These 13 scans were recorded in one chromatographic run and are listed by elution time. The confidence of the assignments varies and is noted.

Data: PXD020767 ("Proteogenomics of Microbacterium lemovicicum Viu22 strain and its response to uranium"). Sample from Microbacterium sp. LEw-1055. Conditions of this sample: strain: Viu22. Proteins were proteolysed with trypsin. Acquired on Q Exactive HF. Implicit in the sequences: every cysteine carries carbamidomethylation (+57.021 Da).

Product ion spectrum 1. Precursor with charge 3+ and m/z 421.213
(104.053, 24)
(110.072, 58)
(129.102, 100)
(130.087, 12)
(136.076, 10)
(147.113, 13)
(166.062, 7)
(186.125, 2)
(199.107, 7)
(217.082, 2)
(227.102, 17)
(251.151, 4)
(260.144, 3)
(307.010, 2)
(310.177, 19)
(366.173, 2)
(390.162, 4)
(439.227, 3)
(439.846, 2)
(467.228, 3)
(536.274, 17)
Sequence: MKTDIHPEYK
Posterior probability: 99%
Protein match: Large ribosomal subunit protein bL31B (rpmE2, A0A4Y4B7S2)
Measured neutral mass: 1260.617 Da
Order taken from the database: M1-K2, T3-H6
Assignments: {"immonium M": 104.053, "immonium H": 110.072, "y(1)-H2O": 129.102, "y(1)-NH3": 130.087, "immonium Y": 136.076, "y(1)": 147.113, "PE-CO internal": 199.107, "TD internal": 217.082, "PE internal": 227.102, "IH internal": 251.151, "b(2)": 260.144, "y(2)": 310.177, "y(3)": 439.227, "TDIH internal": 467.228, "y(4)": 536.274}

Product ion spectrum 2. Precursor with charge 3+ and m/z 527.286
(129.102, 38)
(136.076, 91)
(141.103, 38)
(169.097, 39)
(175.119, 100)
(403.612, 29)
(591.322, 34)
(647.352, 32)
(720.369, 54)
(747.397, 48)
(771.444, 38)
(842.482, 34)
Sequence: RVTYAELTDEVKR
Posterior probability: 90%
Measured neutral mass: 1578.836 Da
Order taken from the database: R1-A5, T8-K12
Assignments: {"immonium Y": 136.076, "y(1)": 175.119, "b(5)": 591.322, "b(6)": 720.369, "y(6)": 747.397, "y(7)-H2O": 842.482}

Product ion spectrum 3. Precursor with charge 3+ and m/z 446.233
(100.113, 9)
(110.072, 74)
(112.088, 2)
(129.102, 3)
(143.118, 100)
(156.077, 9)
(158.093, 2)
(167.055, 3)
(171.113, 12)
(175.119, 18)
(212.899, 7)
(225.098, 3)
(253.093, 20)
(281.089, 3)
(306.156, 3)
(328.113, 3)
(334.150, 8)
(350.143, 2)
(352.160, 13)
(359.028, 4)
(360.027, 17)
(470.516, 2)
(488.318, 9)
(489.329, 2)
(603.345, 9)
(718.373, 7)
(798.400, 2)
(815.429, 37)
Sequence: GIVDHPDDVTIR
Posterior probability: 99%
Measured neutral mass: 1335.677 Da
Order taken from the database: G1-I2, V3-H5, V9-I11
Assignments: {"immonium H": 110.072, "immonium R-NH3": 112.088, "a(2)": 143.118, "y(1)-NH3": 158.093, "b(2)": 171.113, "y(1)": 175.119, "DH-CO internal": 225.098, "DH internal": 253.093, "PDD internal": 328.113, "VDH internal": 352.160, "y(4)": 488.318, "y(5)": 603.345, "y(6)": 718.373, "y(7)-NH3": 798.400, "y(7)": 815.429}

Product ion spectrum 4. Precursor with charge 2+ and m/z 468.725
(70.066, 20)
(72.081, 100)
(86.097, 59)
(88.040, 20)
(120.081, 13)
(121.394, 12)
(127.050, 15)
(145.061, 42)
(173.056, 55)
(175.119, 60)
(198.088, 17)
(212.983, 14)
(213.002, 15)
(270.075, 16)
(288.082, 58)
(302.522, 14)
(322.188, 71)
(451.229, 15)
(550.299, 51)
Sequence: DGDVVEFR
Posterior probability: 99%
Measured neutral mass: 935.435 Da
Order taken from the database: D1-G2
Assignments: {"immonium V": 72.081, "a(1)": 88.040, "immonium F": 120.081, "a(2)": 145.061, "b(2)": 173.056, "y(1)": 175.119, "b(3)-H2O": 270.075, "b(3)": 288.082, "y(2)": 322.188, "y(3)": 451.229, "y(4)": 550.299}

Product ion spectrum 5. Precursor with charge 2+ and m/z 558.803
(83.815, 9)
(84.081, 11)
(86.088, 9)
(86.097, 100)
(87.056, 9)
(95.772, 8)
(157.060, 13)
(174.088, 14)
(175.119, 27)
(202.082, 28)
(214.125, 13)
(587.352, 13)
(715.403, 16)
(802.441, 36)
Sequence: NSLSGAIEAVR
Posterior probability: 99%
Measured neutral mass: 1115.591 Da
Order taken from the database: N1-S2, G5-A6, I7-V10
Assignments: {"immonium L/I": 86.097, "a(1)": 87.056, "a(2)": 174.088, "y(1)": 175.119, "b(2)": 202.082, "y(5)": 587.352, "y(7)": 715.403, "y(8)": 802.441}

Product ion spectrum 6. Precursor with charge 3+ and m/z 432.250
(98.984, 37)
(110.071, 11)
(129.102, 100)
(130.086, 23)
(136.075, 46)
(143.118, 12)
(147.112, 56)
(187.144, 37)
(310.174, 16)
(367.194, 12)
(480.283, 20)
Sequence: SKNGLLTTLGYK
Posterior probability: 90%
Protein match: Glycerol kinase (glpK, A0A147EXN0)
Measured neutral mass: 1293.728 Da
Order taken from the database: S1-T8
Assignments: {"y(1)-H2O": 129.102, "y(1)-NH3": 130.086, "immonium Y": 136.075, "y(1)": 147.112, "y(2)": 310.174, "y(3)": 367.194, "y(4)": 480.283}

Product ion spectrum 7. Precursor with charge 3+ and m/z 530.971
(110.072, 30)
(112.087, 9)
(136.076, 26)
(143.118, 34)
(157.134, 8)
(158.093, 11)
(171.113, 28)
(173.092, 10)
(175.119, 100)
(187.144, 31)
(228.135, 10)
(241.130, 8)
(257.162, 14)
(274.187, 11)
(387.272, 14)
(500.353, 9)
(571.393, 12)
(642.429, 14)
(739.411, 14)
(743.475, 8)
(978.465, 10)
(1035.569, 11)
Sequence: LGGATRYETAALIVR
Posterior probability: 99%
Measured neutral mass: 1589.891 Da
Order taken from the database: A4-E8
Assignments: {"immonium R-NH3": 112.087, "immonium Y": 136.076, "a(2)": 143.118, "y(1)-NH3": 158.093, "b(2)": 171.113, "AT internal": 173.092, "y(1)": 175.119, "b(3)": 228.135, "y(2)-NH3": 257.162, "y(2)": 274.187, "y(3)": 387.272, "y(4)": 500.353, "y(5)": 571.393, "y(6)": 642.429, "y(14) 2+": 739.411, "y(7)": 743.475}

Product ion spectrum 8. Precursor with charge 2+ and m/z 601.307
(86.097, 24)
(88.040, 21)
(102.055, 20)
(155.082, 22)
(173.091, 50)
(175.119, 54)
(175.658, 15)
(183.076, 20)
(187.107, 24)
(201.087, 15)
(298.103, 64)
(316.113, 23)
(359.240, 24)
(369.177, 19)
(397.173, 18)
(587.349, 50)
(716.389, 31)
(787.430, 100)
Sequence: EADVAEIDALR
Posterior probability: 99%
Measured neutral mass: 1200.599 Da
Order taken from the database: E1-A2, I7-D8, A9-L10
Assignments: {"immonium L/I": 86.097, "immonium D": 88.040, "a(1)": 102.055, "a(2)": 173.091, "y(1)": 175.119, "b(2)-H2O": 183.076, "b(2)": 201.087, "b(3)-H2O": 298.103, "b(3)": 316.113, "y(3)": 359.240, "b(4)-H2O": 397.173, "y(5)": 587.349, "y(6)": 716.389, "y(7)": 787.430}

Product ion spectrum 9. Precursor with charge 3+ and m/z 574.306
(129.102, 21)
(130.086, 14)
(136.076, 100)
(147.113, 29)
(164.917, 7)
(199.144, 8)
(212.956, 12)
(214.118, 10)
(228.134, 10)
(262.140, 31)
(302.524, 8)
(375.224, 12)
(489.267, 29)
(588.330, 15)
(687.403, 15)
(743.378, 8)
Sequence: NPFRVEYQVVNLDK
Posterior probability: 99%
Protein match: Large ribosomal subunit protein uL15 (rplO, A0A2T7WQU0)
Measured neutral mass: 1719.896 Da
Order taken from the database: N1-E6, Y7-Q8
Assignments: {"y(1)-H2O": 129.102, "y(1)-NH3": 130.086, "immonium Y": 136.076, "y(1)": 147.113, "VV internal": 199.144, "VN internal": 214.118, "QV internal": 228.134, "y(2)": 262.140, "y(3)": 375.224, "y(4)": 489.267, "y(5)": 588.330, "y(6)": 687.403, "b(6)": 743.378}

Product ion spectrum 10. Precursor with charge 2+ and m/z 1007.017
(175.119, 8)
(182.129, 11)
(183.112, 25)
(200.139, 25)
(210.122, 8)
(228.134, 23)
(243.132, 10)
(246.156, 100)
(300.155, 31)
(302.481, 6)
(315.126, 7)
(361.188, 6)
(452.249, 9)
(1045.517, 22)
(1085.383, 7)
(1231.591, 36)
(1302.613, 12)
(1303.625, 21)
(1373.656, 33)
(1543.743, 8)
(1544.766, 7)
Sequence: QVLEGIAAGEGSAQEVIDAR
Posterior probability: 90%
Measured neutral mass: 2012.019 Da
Order taken from the database: Q1-V2, L3-E4, G5-I6, G9-E10, G11-I17
Assignments: {"y(1)": 175.119, "a(2)": 200.139, "b(2)-H2O": 210.122, "b(2)": 228.134, "LE internal": 243.132, "y(2)": 246.156, "LEG internal": 300.155, "y(3)": 361.188, "b(4)-H2O": 452.249, "y(10)": 1045.517, "y(12)": 1231.591, "y(13)": 1302.613, "y(14)": 1373.656, "y(16)": 1543.743}

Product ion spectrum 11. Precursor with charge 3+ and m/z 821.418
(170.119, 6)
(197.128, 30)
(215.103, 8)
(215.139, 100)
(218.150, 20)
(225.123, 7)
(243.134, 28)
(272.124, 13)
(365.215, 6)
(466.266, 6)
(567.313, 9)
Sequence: EIVDGVIDNRDAIDEQITTFAK
Posterior probability: 60%
Measured neutral mass: 2461.232 Da
Assignments: {"VD internal": 215.103, "a(2)": 215.139, "y(2)": 218.150, "b(2)-H2O": 225.123, "b(2)": 243.134, "VDG internal": 272.124, "y(3)": 365.215, "y(4)": 466.266, "y(5)": 567.313}

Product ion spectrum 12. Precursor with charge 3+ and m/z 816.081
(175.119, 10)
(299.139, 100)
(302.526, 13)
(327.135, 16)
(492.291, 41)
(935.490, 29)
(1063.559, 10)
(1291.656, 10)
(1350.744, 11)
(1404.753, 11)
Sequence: YYADSSNLKLDIQSGAIDVAFR
Posterior probability: 90%
Measured neutral mass: 2445.221 Da
Order taken from the database: A3-K9, D11-I12, S14-D18, V19-F21
Assignments: {"y(1)": 175.119, "a(2)": 299.139, "b(2)": 327.135, "y(4)": 492.291, "y(9)": 935.490, "y(10)": 1063.559, "y(12)": 1291.656, "y(13)": 1404.753}

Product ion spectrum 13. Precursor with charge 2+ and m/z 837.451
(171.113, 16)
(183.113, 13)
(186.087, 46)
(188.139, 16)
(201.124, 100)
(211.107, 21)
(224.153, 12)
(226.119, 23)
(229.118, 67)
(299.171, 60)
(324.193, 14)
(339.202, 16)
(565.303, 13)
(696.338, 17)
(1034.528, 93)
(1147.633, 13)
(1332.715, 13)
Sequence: EVIGQLPQLMAEFAK
Posterior probability: 90%
Measured neutral mass: 1672.887 Da
Order taken from the database: E1-V2, G4-Q5, P7-L9, A11-K15
Assignments: {"IG internal": 171.113, "GQ internal": 186.087, "a(2)": 201.124, "b(2)-H2O": 211.107, "PQ internal": 226.119, "b(2)": 229.118, "IGQ internal": 299.171, "b(3)-H2O": 324.193, "QLP internal": 339.202, "y(5)": 565.303, "y(6)": 696.338, "y(9)": 1034.528, "y(10)": 1147.633, "y(12)": 1332.715}